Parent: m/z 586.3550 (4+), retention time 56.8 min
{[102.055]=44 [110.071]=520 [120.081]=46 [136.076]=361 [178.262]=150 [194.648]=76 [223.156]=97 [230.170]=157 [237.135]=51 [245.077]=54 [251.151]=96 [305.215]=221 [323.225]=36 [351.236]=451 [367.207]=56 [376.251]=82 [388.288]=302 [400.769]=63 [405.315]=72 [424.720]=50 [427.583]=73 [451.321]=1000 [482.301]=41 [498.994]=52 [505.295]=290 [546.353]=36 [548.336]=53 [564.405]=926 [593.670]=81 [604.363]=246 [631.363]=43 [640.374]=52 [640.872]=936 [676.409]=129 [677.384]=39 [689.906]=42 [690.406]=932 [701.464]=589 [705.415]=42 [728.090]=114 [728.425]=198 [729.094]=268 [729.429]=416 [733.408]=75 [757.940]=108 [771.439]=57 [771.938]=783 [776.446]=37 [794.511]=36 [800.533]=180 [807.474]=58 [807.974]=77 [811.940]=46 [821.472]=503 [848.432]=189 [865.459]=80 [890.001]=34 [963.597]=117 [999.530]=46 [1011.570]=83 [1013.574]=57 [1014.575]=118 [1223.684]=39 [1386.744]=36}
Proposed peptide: [TMTpro]-AEVEDK[TMTpro]VYVHLK[TMTpro] (confidence 0.99)
Modified residues: a TMTpro tag on the N-terminus, a TMTpro tag on K6 and a TMTpro tag on K12
Precursor mass error: +3.5 ppm
Matched intensity: 75%
Bonds covered: 11 of 11
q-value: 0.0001
Protein: Ceruloplasmin (Cp, Q61147)
Location: 99-110
Taxon: Mus musculus
Stretches of unproven order: none
Interpreted peaks:
{[102.055]=44 [E immonium] [110.071]=520 [H immonium] [120.081]=46 [unassigned] [136.076]=361 [Y immonium] [178.262]=150 [unassigned] [194.648]=76 [unassigned] [223.156]=97 [int. HL-CO] [230.170]=157 [unassigned] [237.135]=51 [int. VH] [245.077]=54 [int. ED] [251.151]=96 [int. HL] [305.215]=221 [cleaved tag] [323.225]=36 [unassigned] [351.236]=451 [y3++] [367.207]=56 [unassigned] [376.251]=82 [b1+] [388.288]=302 [unassigned] [400.769]=63 [y4++] [405.315]=72 [unassigned] [424.720]=50 [unassigned] [427.583]=73 [unassigned] [451.321]=1000 [y1+] [482.301]=41 [y5++] [498.994]=52 [y7+++] [505.295]=290 [b2+] [546.353]=36 [unassigned] [548.336]=53 [int. DK[TMTpro]] [564.405]=926 [y2+] [593.670]=81 [b10+++] [604.363]=246 [b3+] [631.363]=43 [b11+++] [640.374]=52 [unassigned] [640.872]=936 [b6++] [676.409]=129 [unassigned] [677.384]=39 [int. EDK[TMTpro]] [689.906]=42 [unassigned] [690.406]=932 [b7++] [701.464]=589 [y3+] [705.415]=42 [a4+] [728.090]=114 [unassigned] [728.425]=198 [unassigned] [729.094]=268 [unassigned] [729.429]=416 [unassigned] [733.408]=75 [b4+] [757.940]=108 [unassigned] [771.439]=57 [unassigned] [771.938]=783 [b8++] [776.446]=37 [int. VEDK[TMTpro]] [794.511]=36 [int. K[TMTpro]VYV] [800.533]=180 [y4+] [807.474]=58 [unassigned] [807.974]=77 [unassigned] [811.940]=46 [unassigned] [821.472]=503 [b9++] [848.432]=189 [b5+] [865.459]=80 [unassigned] [890.001]=34 [b10++] [963.597]=117 [y5+] [999.530]=46 [unassigned] [1011.570]=83 [unassigned] [1013.574]=57 [unassigned] [1014.575]=118 [unassigned] [1223.684]=39 [unassigned] [1386.744]=36 [unassigned]}

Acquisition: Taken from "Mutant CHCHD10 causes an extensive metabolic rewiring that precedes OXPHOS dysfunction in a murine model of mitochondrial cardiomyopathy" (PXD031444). The origin of the sample is Mus musculus. Sample conditions: material: heart. The peptides result from digestion with trypsin. Tandem mass spectra were obtained on Orbitrap Fusion Lumos by means of HCD fragmentation.